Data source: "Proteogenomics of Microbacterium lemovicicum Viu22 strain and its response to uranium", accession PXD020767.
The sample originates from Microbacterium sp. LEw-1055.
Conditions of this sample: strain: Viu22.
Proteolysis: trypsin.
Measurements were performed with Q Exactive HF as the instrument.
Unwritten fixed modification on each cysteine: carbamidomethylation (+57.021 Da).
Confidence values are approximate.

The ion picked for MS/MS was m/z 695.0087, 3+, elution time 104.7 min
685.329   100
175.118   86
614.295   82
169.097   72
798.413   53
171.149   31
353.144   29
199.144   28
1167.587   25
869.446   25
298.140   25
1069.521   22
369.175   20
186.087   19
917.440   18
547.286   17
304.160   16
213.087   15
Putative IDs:
* VVGQYPDGTPAEALAYFER (99%)
Elemental formula: C95H139N23O30; Mass error: -0.7 ppm; Share of listed intensity explained: 92%; Bonds covered: 10 of 18; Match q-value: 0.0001
Peak annotations: int(PA) (169.097), a2 (171.149), y1 (175.118), int(GQ) (186.087), b2 (199.144), int(PD) (213.087), int(PAE) (298.140), y2 (304.160), int(PAEA) (369.175), b5 (547.286), y4 (614.295), y5 (685.329), y6 (798.413), y7 (869.446), b9 (917.440), y9 (1069.521)